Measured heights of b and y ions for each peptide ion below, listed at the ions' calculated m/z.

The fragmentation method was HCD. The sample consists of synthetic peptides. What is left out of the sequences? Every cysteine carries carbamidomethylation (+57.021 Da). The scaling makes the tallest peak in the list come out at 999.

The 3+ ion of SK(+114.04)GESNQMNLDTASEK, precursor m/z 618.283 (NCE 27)
147.1128 80 y1
330.1772 130 b2
359.1617 160 b6++
363.1874 120 y3
387.1987 40 b3
423.1910 240 b7++
434.2245 80 y4
488.7113 50 b8++
504.7370 60 y9++
516.2413 80 b4
535.2722 240 y5
545.7327 50 b9++
602.2748 70 b10++
603.2733 120 b5
650.2991 559 y6
717.3162 180 b6
763.3832 400 y7
845.3748 529 b7
877.4261 999 y8
976.4153 100 b8
1008.4666 380 y9
1090.4583 50 b9

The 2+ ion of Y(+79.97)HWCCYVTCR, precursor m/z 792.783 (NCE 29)
175.1190 100 y1
335.1496 40 y2
381.0959 999 b2
436.1973 170 y3
535.2657 80 y4
567.1752 190 b3
671.2679 290 y9++
698.3290 70 y5
727.2058 60 b4
858.3597 170 y6
1018.3903 519 y7
1050.2998 30 b6
1149.3682 120 b7
1204.4696 889 y8

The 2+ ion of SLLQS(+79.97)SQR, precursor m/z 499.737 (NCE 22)
175.1190 140 y1
201.1234 989 b2
303.1775 100 y2
314.2074 360 b3
343.1369 70 y5++
399.6789 889 y6++
557.2079 629 y4
685.2665 370 y5
798.3506 999 y6

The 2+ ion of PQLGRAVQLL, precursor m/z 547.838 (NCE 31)
132.1019 130 y1
226.1186 599 b2
245.1860 210 y2
339.2027 90 b3
361.7190 110 b7++
425.7483 999 b8++
482.2903 130 b9++
552.3253 60 b5
722.4308 300 b7
756.4727 350 y7
850.4894 679 b8
869.5567 989 y8
963.5734 140 b9
997.6153 410 y9

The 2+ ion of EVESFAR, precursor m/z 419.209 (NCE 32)
175.1190 999 y1
246.1561 420 y2
393.2245 320 y3
480.2565 799 y4
609.2991 849 y5
708.3675 30 y6